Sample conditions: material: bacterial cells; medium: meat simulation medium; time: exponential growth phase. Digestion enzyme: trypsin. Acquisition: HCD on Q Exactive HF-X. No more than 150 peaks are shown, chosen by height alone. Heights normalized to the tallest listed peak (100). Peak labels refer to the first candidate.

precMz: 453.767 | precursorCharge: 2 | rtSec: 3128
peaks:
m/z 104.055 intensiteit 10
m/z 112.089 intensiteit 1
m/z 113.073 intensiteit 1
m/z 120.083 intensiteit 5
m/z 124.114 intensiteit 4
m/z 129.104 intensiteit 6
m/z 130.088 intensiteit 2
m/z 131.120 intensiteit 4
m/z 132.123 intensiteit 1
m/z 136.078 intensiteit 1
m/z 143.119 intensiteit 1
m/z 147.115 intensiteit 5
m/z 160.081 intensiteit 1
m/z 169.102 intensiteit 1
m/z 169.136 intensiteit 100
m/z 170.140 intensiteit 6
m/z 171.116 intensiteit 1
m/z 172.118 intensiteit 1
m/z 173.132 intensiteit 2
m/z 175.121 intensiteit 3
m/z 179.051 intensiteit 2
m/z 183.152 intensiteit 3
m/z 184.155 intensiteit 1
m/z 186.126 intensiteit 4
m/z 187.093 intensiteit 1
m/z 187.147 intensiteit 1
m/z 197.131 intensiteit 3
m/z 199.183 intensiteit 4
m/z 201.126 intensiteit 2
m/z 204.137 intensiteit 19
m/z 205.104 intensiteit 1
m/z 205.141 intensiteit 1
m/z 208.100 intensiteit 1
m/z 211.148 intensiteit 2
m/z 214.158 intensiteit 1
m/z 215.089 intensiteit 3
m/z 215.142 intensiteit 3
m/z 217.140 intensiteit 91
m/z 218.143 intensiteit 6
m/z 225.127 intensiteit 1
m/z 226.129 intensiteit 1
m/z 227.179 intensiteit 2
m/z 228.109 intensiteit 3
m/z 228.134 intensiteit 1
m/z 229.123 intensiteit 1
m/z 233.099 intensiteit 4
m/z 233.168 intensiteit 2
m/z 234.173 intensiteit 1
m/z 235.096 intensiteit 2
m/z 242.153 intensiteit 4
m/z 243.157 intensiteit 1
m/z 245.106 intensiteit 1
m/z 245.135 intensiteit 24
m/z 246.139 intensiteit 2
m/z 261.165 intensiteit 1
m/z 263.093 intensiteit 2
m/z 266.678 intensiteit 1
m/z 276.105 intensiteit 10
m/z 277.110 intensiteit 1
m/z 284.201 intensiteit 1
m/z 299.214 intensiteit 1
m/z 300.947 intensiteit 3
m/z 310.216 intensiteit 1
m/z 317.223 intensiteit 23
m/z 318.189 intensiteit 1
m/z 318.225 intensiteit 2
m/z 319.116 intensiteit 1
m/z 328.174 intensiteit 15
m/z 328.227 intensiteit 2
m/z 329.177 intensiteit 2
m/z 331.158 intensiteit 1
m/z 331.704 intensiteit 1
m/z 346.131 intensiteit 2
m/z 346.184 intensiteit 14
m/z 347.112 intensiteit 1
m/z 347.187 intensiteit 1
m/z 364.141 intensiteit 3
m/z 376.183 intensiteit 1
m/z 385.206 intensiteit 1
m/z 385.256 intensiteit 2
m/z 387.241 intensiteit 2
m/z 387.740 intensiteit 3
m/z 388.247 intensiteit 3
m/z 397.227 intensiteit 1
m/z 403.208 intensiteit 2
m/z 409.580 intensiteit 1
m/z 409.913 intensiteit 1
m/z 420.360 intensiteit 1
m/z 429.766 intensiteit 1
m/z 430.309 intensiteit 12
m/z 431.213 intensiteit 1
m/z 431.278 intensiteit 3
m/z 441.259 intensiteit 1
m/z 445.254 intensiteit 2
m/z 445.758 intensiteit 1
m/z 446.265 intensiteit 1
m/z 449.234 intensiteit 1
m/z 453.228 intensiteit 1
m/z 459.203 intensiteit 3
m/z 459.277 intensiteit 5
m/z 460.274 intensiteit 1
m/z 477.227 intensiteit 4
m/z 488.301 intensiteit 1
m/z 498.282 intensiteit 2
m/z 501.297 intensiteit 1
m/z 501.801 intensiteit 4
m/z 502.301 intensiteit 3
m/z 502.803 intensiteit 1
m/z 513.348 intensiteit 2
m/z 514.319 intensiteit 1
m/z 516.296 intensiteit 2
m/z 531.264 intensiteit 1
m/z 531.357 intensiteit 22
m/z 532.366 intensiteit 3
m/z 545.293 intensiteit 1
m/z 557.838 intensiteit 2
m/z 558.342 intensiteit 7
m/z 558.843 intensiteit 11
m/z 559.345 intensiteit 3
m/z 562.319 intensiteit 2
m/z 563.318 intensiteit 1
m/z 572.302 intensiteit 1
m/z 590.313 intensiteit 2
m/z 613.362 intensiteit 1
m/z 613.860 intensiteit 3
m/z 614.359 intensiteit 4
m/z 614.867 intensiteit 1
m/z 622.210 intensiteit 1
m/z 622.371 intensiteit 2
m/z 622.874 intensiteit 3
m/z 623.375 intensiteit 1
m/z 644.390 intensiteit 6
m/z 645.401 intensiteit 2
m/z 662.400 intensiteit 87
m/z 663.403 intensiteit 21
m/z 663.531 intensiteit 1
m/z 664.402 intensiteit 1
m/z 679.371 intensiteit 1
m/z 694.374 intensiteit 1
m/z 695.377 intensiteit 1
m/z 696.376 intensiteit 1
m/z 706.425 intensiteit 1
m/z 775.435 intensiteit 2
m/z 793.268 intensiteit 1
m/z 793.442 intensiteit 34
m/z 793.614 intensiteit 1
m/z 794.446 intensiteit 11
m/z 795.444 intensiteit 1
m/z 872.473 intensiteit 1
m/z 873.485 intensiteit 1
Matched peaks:
104.055 M immonium
129.104 y1-H2O
130.088 y1-NH3
143.119 internal LG-CO
147.115 y1
171.116 internal LG
186.126 y2-H2O
187.147 internal TL-CO
197.131 internal TL-H2O
199.183 internal LL-CO
204.137 y2
205.104 internal MT-CO
205.141 y2 M+1
215.089 internal MT-H2O
215.142 internal TL
217.140 a2
218.143 a2 M+1
227.179 internal LL
233.099 internal MT
235.096 internal MM-CO
245.135 b2
246.139 b2 M+1
263.093 internal MM
284.201 internal LLG
299.214 y3-H2O
310.216 internal TLL-H2O
317.223 y3
318.225 y3 M+1
328.174 internal MTL-H2O
328.227 internal TLL
329.177 internal MTL-H2O M+1
331.704 y6^2
346.131 internal MMT-H2O
346.184 internal MTL
347.187 internal MTL M+1
364.141 internal MMT
397.227 y7^2
430.309 y4
445.254 prec-NH3^2
445.758 prec-NH3^2 M+1
449.234 a4
477.227 b4
513.348 y5-H2O
531.357 y5
532.366 y5 M+1
562.319 a5
563.318 a5 M+1
572.302 b5-H2O
590.313 b5
644.390 y6-H2O
662.400 y6
663.403 y6 M+1
664.402 y6 M+2
775.435 y7-H2O
793.442 y7
794.446 y7 M+1
795.444 y7 M+2
Leading candidate: LMMTLLGK
Reliability: very strong
PTMs: none; Monoisotopic mass: 905.5078 Da; Observed mass: 905.519 Da; Residues whose order the peaks leave open: none